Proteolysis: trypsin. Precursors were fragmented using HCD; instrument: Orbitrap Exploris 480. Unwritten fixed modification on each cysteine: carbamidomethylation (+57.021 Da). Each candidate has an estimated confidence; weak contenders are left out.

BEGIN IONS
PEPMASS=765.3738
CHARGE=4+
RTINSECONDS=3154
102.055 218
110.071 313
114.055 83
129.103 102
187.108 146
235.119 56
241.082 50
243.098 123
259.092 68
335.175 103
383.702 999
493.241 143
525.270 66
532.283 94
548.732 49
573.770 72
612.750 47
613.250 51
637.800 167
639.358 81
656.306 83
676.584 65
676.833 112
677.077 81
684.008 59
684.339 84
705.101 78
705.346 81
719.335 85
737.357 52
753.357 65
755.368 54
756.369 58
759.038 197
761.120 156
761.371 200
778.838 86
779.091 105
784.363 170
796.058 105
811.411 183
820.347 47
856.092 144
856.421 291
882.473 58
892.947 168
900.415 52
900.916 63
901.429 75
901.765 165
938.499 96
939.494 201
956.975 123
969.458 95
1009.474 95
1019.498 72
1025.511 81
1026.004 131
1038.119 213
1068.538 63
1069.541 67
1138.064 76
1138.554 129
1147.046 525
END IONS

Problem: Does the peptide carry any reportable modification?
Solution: Yes. Present: acetylation on the N-terminus.

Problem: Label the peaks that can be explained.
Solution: 532.283 is y4, 335.175 is y5^2 +H, 383.702 is y6^2 +P, 811.411 is y13^2, 892.947 is y14^2 +Y, 956.975 is y15^2 +Q, 1025.511 is y16^2 +H, 684.008 is y16^3, 1138.064 is y18^2 +PQ, 759.038 is y18^3, 856.092 is y20^3 +YQ, 901.765 is y21^3 +H, 676.584 is y21^4, 114.055 is b1 +[+42.0106]-A, 243.098 is b2 +E, 493.241 is b4 +LH, 656.306 is b5 +Y, 784.363 is b6 +Q, 1009.474 is b8 +PQ, 573.770 is b9^2 +H, 637.800 is b10^2 +Q, 719.335 is b11^2 +Y, 1147.046 is b18^2, 756.369 is a6, 761.120 is p-NH3^4, 235.119 is internal PH, 102.055 is immonium E, 110.071 is immonium H, 676.833 is y21^4 iso1, 684.339 is y16^3 iso1, 761.371 is p-NH3^4 iso1, 856.421 is y20^3 iso1

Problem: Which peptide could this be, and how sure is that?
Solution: [+42.0106]-AELHYQPQHQYPLRYPNDPHQQTR, probability 0.99